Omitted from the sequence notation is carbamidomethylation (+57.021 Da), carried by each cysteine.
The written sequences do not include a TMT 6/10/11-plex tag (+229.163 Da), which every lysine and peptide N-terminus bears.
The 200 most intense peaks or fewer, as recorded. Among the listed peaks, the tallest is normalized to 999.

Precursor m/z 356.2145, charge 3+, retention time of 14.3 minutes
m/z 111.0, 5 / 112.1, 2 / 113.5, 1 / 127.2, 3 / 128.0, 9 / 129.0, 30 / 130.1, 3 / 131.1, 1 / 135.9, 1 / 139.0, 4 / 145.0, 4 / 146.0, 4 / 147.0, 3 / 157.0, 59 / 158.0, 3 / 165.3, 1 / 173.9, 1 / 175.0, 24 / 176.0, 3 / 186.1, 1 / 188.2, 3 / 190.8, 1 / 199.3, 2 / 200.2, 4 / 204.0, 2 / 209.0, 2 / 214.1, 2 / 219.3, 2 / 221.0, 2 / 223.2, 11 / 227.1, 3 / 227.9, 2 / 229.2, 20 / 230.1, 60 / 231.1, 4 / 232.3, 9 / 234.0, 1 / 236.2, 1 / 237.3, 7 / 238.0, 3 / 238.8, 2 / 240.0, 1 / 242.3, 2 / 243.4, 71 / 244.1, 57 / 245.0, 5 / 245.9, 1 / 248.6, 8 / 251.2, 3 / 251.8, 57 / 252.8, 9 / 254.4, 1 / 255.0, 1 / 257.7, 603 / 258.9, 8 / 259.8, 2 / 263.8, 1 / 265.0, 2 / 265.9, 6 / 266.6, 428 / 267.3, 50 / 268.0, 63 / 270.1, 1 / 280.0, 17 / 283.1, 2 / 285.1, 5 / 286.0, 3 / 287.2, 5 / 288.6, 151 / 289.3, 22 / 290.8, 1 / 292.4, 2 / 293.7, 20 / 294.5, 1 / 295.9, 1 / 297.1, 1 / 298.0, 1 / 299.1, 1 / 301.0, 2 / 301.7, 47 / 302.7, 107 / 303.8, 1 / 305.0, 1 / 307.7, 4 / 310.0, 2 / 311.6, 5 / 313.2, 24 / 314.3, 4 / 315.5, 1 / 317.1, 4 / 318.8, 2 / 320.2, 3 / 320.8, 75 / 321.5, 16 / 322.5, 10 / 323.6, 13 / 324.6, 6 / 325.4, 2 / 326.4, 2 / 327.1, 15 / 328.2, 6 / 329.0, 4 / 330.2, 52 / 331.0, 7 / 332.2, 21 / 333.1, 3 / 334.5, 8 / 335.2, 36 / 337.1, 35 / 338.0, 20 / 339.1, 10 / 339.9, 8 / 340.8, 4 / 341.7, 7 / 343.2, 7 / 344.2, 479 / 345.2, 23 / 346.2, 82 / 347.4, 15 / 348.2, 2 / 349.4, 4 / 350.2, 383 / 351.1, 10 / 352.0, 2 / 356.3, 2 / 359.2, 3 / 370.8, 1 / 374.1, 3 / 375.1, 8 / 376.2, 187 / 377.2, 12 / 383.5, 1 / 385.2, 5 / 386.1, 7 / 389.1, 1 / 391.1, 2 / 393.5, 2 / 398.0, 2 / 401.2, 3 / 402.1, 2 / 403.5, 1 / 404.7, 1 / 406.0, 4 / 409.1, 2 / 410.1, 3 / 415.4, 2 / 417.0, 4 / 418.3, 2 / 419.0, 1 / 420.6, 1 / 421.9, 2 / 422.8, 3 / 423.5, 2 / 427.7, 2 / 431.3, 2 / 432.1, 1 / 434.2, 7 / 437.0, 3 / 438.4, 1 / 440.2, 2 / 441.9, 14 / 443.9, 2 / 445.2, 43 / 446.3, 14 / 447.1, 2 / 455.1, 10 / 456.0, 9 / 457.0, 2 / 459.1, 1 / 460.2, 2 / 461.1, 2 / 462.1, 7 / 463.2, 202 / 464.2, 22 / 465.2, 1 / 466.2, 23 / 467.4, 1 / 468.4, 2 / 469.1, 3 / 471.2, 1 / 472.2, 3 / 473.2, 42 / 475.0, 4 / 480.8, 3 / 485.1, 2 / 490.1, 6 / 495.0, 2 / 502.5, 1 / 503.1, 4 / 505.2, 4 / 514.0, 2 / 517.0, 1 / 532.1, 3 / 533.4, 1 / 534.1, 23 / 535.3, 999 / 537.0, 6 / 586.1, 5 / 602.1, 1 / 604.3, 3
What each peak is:
y1	175.0
y4 2+	266.6
a1	289.3
y5 2+	302.7
parent-H2O 3+	350.2
y6 2+	376.2
b3	535.3
Candidates, best first:
- SFALMLR: 0.70
Neutral mass: 1065.622 Da

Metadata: Sample organism: Mus musculus. Enzyme used for proteolysis: trypsin. Fragmentation was done with CID. Fragments were measured at unit resolution, so match them within 0.5 m/z.